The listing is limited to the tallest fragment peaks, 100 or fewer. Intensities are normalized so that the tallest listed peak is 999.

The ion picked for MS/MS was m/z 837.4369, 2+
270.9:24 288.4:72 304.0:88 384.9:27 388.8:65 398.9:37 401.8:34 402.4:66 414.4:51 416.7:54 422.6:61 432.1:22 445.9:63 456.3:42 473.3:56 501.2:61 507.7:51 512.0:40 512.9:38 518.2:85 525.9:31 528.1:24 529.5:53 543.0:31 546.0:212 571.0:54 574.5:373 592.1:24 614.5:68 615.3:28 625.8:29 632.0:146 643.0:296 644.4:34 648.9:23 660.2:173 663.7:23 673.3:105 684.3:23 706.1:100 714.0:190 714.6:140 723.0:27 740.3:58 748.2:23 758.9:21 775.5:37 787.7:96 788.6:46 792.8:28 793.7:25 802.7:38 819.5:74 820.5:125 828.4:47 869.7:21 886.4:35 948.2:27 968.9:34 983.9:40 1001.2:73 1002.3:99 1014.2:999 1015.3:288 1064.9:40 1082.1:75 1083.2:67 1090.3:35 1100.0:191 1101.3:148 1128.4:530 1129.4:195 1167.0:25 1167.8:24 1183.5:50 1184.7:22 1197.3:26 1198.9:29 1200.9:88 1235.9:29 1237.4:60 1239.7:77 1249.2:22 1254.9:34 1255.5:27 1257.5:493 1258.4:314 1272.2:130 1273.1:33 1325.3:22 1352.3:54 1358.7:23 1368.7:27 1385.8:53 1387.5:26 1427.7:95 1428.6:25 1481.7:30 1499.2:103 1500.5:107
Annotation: y4 (473.3), y5 (574.5), y6 (673.3), y9 (1014.2), y10 (1128.4), y11 (1257.5), y13 (1427.7), y13++ (714.6), y14++ (787.7), b3 (304.0), b5 (546.0), b6 (660.2), b8 (886.4), b9 (1001.2), b5-H2O (528.1), b7-NH3 (740.3), b11-H2O (1183.5), b12-NH3 (1255.5), b14-H2O (1481.7), a5 (518.2), a6 (632.0), y9 13C (1015.3), y10 13C (1129.4), y11 13C (1258.4), y13 13C (1428.6)
Best hit: VFGIENPEDVTANLR
Confidence in the match: secure, 99%
Lower-ranked matches: none close
Modifications: none
Formula: C73H116N20O25
Error: +10.3 ppm
Intensity explained: 53%
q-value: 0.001
Neutral mass: 1672.859 Da

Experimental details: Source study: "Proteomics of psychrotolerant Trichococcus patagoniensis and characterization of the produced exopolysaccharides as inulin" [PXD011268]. Biological source: Trichococcus patagoniensis. Sample conditions: strain: DSM 18806T; material: cells; treatment: growth at 0 °C; extract: French press lysate, in-gel tryptic digest; fraction: gel slice a. The protease here was trypsin. The mass spectrometer used was LTQ Orbitrap, with CID as the fragmentation method. The fragment scans are low resolution (about ±0.5 m/z).